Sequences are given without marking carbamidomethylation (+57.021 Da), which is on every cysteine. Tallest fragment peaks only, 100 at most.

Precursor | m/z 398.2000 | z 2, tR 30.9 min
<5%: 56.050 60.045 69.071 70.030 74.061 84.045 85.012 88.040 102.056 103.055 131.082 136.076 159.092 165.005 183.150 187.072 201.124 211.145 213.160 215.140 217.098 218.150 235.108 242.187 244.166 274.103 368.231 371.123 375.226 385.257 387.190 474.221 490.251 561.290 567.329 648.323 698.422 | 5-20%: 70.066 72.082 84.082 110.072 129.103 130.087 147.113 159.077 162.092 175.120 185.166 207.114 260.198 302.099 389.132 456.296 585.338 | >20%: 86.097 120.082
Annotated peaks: 147.113 [y1 +K], 260.198 [y2 +I], 375.226 [y3 +D], 490.251 [y4 +D], 561.290 [y5 +A], 648.323 [y6 +S], 235.108 [b2 +FS], 129.103 [y1-H2O], 130.087 [y1-NH3], 242.187 [y2-H2O], 217.098 [b2-H2O], 207.114 [a2], 131.082 [SA-CO internal], 159.077 [SA internal], 187.072 [AD internal], 274.103 [SAD internal], 302.099 [ADD internal], 389.132 [SADD internal], 60.045 [imm(S)], 84.082 [imm(K-NH3)], 86.097 [imm(L/I)], 88.040 [imm(D)], 120.082 [imm(F)]
Interpretation: FSADDIK - 0.99
Chemical formula: C35H54N8O13; Bonds covered: 6 of 6; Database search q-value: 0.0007; Order not fixed by the main ion series: none

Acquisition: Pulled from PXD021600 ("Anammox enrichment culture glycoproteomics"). The study covers Candidatus Kuenenia stuttgartensis and Candidatus Brocadia sapporoensis. Recorded for this sample: material: enrichment culture biomass. The proteins had been digested by trypsin. How were the spectra acquired? On Q Exactive, using HCD.